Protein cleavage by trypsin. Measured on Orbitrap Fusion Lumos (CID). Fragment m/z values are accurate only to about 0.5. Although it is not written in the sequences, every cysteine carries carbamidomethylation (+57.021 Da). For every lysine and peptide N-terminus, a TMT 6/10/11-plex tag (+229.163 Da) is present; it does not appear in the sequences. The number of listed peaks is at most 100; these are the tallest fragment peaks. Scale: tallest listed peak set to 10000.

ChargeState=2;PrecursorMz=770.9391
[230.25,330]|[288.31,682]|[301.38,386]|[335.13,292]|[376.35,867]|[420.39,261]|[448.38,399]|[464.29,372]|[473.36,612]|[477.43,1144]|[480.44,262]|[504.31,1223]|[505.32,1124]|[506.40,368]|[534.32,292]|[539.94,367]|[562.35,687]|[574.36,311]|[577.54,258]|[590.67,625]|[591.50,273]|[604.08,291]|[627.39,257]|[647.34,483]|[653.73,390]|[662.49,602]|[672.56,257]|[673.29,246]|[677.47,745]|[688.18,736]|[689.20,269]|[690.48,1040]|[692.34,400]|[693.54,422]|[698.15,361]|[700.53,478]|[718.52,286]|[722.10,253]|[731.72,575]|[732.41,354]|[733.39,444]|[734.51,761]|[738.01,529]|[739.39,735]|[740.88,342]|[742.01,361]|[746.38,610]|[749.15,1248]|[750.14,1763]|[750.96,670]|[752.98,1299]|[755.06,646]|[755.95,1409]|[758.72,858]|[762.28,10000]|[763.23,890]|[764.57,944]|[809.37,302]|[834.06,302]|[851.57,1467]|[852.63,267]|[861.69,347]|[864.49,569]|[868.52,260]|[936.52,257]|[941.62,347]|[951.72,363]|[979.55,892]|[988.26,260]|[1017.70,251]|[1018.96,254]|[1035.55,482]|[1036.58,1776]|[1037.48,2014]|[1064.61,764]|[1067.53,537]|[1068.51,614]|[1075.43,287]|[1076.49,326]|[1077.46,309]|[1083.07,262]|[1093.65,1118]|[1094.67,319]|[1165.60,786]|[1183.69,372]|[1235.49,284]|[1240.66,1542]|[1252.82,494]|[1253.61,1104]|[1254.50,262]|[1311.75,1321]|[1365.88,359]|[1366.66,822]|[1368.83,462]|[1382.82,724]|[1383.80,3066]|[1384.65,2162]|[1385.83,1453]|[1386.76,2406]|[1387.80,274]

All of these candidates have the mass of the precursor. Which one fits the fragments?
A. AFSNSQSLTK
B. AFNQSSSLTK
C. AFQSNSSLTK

AFNQSSSLTK, option B.

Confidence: 99%
Peak assignments:
prec-H2O 2+ 762.28
a_8 1036.58
y_9 1240.66
y_6 851.57
y_2 477.43
y_8 1093.65
b_4 690.48
y_5 764.57
y_7 979.55
y_1 376.35
b_9 1165.60
b_8 1064.61
y_4 677.47
b_3 562.35
a_4 662.49
b_6 864.49
b_2 448.38
b_1 301.38
y_8 iso1 1094.67
a_3 534.32
y_6 iso1 852.63
a_2 420.39